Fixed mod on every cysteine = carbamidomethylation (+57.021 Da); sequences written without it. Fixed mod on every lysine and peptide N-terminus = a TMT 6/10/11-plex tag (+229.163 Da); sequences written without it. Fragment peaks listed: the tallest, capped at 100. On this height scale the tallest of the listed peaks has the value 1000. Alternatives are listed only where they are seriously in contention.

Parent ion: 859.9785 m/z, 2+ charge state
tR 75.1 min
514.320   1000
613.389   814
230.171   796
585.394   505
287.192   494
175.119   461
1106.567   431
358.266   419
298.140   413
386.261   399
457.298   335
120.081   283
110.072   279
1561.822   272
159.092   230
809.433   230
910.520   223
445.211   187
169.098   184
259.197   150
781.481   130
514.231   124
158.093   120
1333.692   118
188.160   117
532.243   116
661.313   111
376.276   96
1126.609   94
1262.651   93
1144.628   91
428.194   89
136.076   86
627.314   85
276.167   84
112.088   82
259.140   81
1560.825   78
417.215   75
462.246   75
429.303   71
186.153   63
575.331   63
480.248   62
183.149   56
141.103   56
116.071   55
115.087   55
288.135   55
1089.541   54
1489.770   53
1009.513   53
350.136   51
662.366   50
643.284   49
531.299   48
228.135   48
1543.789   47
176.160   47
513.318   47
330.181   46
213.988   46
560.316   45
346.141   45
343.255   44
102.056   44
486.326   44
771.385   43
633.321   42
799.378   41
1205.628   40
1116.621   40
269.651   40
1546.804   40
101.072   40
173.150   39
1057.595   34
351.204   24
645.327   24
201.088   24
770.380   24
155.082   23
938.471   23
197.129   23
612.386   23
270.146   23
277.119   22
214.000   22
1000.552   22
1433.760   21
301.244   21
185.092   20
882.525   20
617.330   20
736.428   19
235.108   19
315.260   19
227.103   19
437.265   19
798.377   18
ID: GVAGVPAEFSIWTR (near certain)
PTMs: only the fixed ones
Molecular formula: C77[13C]4H124N19[15N]O21
Error: +4.1 ppm
Explained intensity: 77%
Backbone bonds with an ion: 13 of 13
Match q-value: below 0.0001
Observed mass: 1717.942 Da
Stretches of unproven order: none
Assigned peaks: y1+ 175.12 | y2+ 276.17 | y3+ 462.25 | y4+ 575.33 | y5+ 662.37 | y6+ 809.43 | y7+ 938.47 | y8+ 1009.51 | y9+ 1106.57 | y10+ 1205.63 | y11+ 1262.65 | y12+ 1333.69 | b1+ 287.19 | b2+ 386.26 | b3+ 457.30 | b4+ 514.32 | b5+ 613.39 | b7+ 781.48 | b8+ 910.52 | b9+ 1057.60 | b10+ 1144.63 | y1-NH3+ 158.09 | y2-NH3+ 259.14 | y9-NH3+ 1089.54 | b10-H2O+ 1126.61 | a1+ 259.20 | a2+ 358.27 | a3+ 429.30 | a4+ 486.33 | a5+ 585.39 | a8+ 882.53 | a10+ 1116.62 | internal-PA-CO 141.10 | internal-PA 169.10 | internal-VP 197.13 | internal-AE 201.09 | internal-VAG 228.14 | internal-FS 235.11 | internal-EF 277.12 | internal-WT 288.14 | internal-PAE 298.14 | internal-PAEF 445.21 | internal-PAEFS 532.24 | internal-PAEFSI 645.33 | immonium E 102.06 | immonium R-NH3 112.09 | immonium F 120.08 | immonium W 159.09 | tag ion 230.17

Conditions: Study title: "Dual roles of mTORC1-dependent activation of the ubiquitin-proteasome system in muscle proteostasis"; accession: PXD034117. Biological source: Mus musculus. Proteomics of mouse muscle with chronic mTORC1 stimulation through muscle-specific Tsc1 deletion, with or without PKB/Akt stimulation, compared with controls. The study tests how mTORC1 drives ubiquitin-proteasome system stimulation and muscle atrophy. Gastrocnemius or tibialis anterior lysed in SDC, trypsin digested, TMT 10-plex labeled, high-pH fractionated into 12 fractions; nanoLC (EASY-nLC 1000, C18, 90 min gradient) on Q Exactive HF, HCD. Conditions of this sample: material: skeletal muscle. Protease: trypsin. Analysis was carried out on Q Exactive HF.